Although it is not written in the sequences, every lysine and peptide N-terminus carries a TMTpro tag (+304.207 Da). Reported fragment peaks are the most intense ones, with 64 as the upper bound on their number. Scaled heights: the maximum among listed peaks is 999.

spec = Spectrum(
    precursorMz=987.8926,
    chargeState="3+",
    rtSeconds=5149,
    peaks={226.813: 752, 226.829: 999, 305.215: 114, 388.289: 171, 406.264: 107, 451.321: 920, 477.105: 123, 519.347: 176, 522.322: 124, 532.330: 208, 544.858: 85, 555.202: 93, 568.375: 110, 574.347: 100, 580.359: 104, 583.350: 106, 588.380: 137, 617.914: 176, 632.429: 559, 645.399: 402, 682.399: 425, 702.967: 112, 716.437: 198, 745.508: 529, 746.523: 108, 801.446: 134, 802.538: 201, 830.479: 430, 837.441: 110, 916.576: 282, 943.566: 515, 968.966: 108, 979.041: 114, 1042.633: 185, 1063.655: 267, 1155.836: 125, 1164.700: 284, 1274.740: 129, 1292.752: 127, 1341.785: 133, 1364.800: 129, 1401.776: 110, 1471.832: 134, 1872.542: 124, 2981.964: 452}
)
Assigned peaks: 451.321 y1+, 588.380 y2+, 645.399 y3+, 716.437 y4+, 830.479 y5+, 943.566 y6+, 1042.633 y7+, 1341.785 y10+, 406.264 b1+, 519.347 b2+, 632.429 b3+, 745.508 b4+, 802.538 b5+, 916.576 b6+, 1063.655 b7+, 1164.700 b8+, 1292.752 b9+, 1274.740 b9-H2O+, 305.215 whole tag
Putative IDs:
1) TLLLGNFTQAQEDALVLNAGHK | almost certain
Modifications: only the fixed ones
Mass error: -0.7 ppm
Matched intensity: 52%
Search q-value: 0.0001
Taxon: Bdellovibrio bacteriovorus

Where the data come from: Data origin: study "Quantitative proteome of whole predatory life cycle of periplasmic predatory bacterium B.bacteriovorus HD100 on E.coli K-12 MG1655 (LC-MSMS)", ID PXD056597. Biological source: Bdellovibrio bacteriovorus HD100. Sample conditions: strain: HD100 and K-12 MG1655; material: cell pellet; genotype: wild type; medium: Ca/HEPES buffer. Digestion of the proteins employed trypsin. The mass spectrometer was Orbitrap Fusion Lumos.